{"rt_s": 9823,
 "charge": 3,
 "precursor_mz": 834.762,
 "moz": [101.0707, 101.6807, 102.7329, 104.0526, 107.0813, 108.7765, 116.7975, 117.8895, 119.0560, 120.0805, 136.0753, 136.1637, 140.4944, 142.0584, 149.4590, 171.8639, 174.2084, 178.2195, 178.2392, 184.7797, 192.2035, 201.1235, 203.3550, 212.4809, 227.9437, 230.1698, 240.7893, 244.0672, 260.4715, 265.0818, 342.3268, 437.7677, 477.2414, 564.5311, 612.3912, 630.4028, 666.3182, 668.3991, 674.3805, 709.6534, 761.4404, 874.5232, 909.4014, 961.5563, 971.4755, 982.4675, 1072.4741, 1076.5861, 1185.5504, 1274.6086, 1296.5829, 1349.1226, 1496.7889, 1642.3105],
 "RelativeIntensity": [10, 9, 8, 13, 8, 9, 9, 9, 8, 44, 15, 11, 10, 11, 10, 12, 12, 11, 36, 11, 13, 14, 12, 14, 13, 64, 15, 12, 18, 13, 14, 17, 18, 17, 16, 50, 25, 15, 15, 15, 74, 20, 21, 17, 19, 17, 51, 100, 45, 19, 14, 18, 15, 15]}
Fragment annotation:
imm(Q)	101.0707
imm(M)	104.0526
imm(F)	120.0805
imm(Y)	136.0753
int LS	201.1235
tag ion	230.1698
b4-H2O	612.3912
b4	630.4028
y5	666.3182
b5	761.4404
b6	874.5232
y7	909.4014
b7	961.5563
y8	1072.4741
b8	1076.5861
y9	1185.5504
y10-NH3	1296.5829
Top hit: [TMT6plex]-SLLSMLSDLQIYQDSFEQR, probability 99%
Chemical formula: C107[13C]4H177N26[15N]O36S
Monoisotopic mass: 2501.2675 Da
Matched intensity: 54%
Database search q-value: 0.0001
Precursor neutral mass: 2501.264 Da
Residues whose order the peaks leave open: S1-S4, L9-Q10, Q13-D14, S15-R19

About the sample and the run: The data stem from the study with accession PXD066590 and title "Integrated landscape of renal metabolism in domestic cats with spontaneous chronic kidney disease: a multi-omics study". Source species: Felis catus. Sample conditions: material: kidney medulla. Proteins were subjected to digestion with trypsin. Spectrometer: Orbitrap Fusion Lumos.